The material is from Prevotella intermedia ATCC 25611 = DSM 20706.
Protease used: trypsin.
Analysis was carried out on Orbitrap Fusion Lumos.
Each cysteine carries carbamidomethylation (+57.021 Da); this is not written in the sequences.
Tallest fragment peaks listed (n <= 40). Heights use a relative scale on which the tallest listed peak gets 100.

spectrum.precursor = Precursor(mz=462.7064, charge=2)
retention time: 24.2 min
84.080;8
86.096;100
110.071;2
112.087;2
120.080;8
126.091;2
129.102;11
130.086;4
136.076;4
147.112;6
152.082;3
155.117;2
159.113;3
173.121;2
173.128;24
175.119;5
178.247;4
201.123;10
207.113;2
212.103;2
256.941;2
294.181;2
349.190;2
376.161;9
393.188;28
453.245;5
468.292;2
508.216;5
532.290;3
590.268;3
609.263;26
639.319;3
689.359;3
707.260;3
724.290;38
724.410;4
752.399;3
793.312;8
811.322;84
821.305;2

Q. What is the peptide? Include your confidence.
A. ISDTDW(+31.99)R
Probability correct: 90%
Other contenders: none

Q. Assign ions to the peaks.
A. imm(L/I) = 86.096, imm(R-17) = 112.087, a2 = 173.128, y1 = 175.119, b2 = 201.123, y2-17 = 376.161, y2 = 393.188, y3 = 508.216, y4 = 609.263, y5-17 = 707.260, y5 = 724.290, y6-18 = 793.312, y6 = 811.322

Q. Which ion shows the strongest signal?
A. That's imm(L/I) at m/z 86.096, in other words the immonium ion of leucine or isoleucine.